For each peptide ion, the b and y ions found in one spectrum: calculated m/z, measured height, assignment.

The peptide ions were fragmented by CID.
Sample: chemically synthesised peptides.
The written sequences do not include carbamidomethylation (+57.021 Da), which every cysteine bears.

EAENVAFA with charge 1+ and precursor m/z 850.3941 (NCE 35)
330.1296[2] (b3)
444.1725[2] (b4)
521.2719[3] (y5)
543.2409[31] (b5)
614.2780[53] (b6)
650.3144[5] (y6)
721.3515[2] (y7)
761.3464[100] (b7)

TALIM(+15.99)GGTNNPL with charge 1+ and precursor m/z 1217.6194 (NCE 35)
546.2956[3] (b5)
603.3171[2] (b6)
615.3097[3] (y6)
660.3385[3] (b7)
672.3311[12] (y7)
761.3862[6] (b8)
819.3665[15] (y8)
875.4291[15] (b9)
932.4506[13] (y9)
989.4720[100] (b10)
1045.5347[14] (y10)
1086.5248[11] (b11)

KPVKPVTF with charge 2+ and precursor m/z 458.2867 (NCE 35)
166.0863[10] (y1)
226.1550[5] (b2)
267.1339[25] (y2)
325.2234[15] (b3)
375.7473[33] (b7^2+)
394.2393[65] (y7^2+)
453.3184[2] (b4)
463.2551[9] (y4)
591.3501[9] (y5)
649.4396[23] (b6)
690.4185[13] (y6)
750.4872[9] (b7)
787.4713[100] (y7)

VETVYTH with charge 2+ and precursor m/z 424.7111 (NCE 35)
156.0768[5] (y1)
229.1183[49] (b2)
257.1244[2] (y2)
310.6556[2] (y5^2+)
330.1660[8] (b3)
519.2562[11] (y4)
620.3038[100] (y5)
749.3464[4] (y6)

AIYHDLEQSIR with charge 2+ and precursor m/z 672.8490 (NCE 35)
288.2030[4] (y2)
348.1918[2] (b3)
375.2350[5] (y3)
485.2507[10] (b4)
499.2567[69] (y8^2+)
503.2936[16] (y4)
529.2511[2] (b9^2+)
580.7884[100] (y9^2+)
600.2776[12] (b5)
632.3362[15] (y5)
637.3304[8] (y10^2+)
713.3617[6] (b6)
745.4203[26] (y6)
842.4043[13] (b7)
860.4472[65] (y7)
970.4629[5] (b8)
997.5061[26] (y8)
1057.4949[2] (b9)
1160.5695[13] (y9)
1170.5790[2] (b10)

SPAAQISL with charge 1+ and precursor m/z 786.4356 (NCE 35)
256.1292[2] (b3)
327.1663[4] (b4)
455.2249[27] (b5)
460.2766[5] (y4)
531.3137[3] (y5)
568.3090[100] (b6)
602.3508[2] (y6)
655.3409[30] (b7)

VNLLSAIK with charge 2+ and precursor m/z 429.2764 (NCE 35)
147.1128[6] (y1)
214.1186[55] (b2)
260.1969[2] (y2)
322.7207[2] (y6^2+)
327.2027[28] (b3)
331.2340[4] (y3)
379.7422[2] (y7^2+)
418.2660[44] (y4)
440.2867[4] (b4)
531.3501[53] (y5)
598.3559[1] (b6)
644.4341[100] (y6)
711.4399[5] (b7)
758.4771[18] (y7)

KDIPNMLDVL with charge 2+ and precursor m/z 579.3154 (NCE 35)
231.1703[9] (y2)
244.1292[9] (b2)
346.1973[8] (y3)
357.2133[53] (b3)
406.7204[3] (b7^2+)
454.2660[4] (b4)
459.2813[15] (y4)
464.2339[16] (b8^2+)
513.7681[100] (b9^2+)
568.3090[10] (b5)
590.3218[4] (y5)
699.3494[21] (b6)
704.3647[6] (y6)
801.4175[59] (y7)
812.4335[36] (b7)
914.5016[11] (y8)
927.4604[39] (b8)
1026.5288[42] (b9)
1029.5286[3] (y9)

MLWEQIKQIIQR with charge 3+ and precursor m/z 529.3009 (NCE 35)
175.1190[2] (y1)
245.1318[7] (b2)
303.1775[2] (y2)
393.2532[2] (y6^2+)
416.2616[7] (y3)
431.2112[2] (b3)
449.7953[2] (y7^2+)
465.2493[1] (b7^2+)
513.8246[6] (y8^2+)
578.3458[5] (y9^2+)
585.8206[3] (b9^2+)
657.4042[3] (y5)
671.3855[100] (y10^2+)
727.9276[23] (y11^2+)
801.3964[2] (b6)

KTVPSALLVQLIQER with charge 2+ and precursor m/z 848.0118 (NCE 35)
304.1616[2] (y2)
329.2183[6] (b3)
432.2201[9] (y3)
545.3042[9] (y4)
584.3402[3] (b6)
591.8639[1] (y10^2+)
635.3799[1] (y11^2+)
658.3882[10] (y5)
683.9062[16] (y12^2+)
697.4243[7] (b7)
733.4405[12] (y13^2+)
783.9643[2] (y14^2+)
786.4468[21] (y6)
810.5084[7] (b8)
885.5153[25] (y7)
909.5768[7] (b9)
998.5993[26] (y8)
1037.6354[4] (b10)
1111.6833[19] (y9)
1150.7194[4] (b11)
1182.7205[6] (y10)
1263.8035[7] (b12)
1269.7526[6] (y11)
1366.8053[100] (y12)
1391.8621[2] (b13)
1465.8737[6] (y13)
1520.9047[3] (b14)
1566.9214[7] (y14)

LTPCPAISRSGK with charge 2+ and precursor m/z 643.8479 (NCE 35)
472.2224[3] (b4)
488.2556[1] (y9^2+)
534.2994[2] (y5)
536.7820[100] (y10^2+)
587.3058[3] (y11^2+)
815.4734[17] (y8)
1072.5568[6] (y10)

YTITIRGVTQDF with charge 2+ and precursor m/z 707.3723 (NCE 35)
265.1183[5] (b2)
281.1132[6] (y2)
378.2024[3] (b3)
409.1718[6] (y3)
479.2500[3] (b4)
503.2900[4] (b9^2+)
510.2195[25] (y4)
518.7747[4] (y9^2+)
575.3168[13] (y10^2+)
592.3341[5] (b5)
609.2878[2] (y5)
624.8328[100] (b11^2+)
625.8406[21] (y11^2+)
666.3093[14] (y6)
748.4352[18] (b6)
805.4567[2] (b7)
822.4105[11] (y7)
904.5251[51] (b8)
935.4945[7] (y8)
1005.5728[19] (b9)
1036.5422[14] (y9)
1133.6313[15] (b10)
1149.6262[11] (y10)
1248.6583[3] (b11)